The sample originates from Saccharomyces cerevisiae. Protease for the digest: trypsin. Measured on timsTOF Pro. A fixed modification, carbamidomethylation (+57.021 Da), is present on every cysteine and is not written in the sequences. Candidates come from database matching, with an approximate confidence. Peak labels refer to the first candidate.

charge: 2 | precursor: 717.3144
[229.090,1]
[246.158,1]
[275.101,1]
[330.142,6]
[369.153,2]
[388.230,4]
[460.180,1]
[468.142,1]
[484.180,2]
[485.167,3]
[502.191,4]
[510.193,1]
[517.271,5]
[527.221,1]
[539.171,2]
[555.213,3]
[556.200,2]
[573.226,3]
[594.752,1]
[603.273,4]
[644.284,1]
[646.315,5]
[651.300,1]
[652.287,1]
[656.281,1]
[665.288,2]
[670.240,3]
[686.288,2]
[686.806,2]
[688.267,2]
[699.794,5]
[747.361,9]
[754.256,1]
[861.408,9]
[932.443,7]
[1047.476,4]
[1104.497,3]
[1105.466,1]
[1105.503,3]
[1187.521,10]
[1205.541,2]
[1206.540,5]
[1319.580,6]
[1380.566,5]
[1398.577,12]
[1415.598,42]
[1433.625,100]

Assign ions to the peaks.
229.09	b2
246.16	y2
330.14	b3
369.15	b4-H2O
388.23	y4
484.18	b5-H2O
485.17	b5-NH3
502.19	b5
517.27	y5
555.21	b6-H2O
556.20	b6-NH3
573.23	b6
594.75	y12-NH3^2+
603.27	y12^2+
646.32	y6
670.24	b7-NH3
747.36	y7
861.41	y8
932.44	y9
1047.48	y10
1104.50	y11
1105.50	y11 iso1
1187.52	y12-H2O
1205.54	y12
1319.58	y13
1433.63	precursor

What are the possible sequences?
NNTGDANTEEAAAR
Match probability: 0.99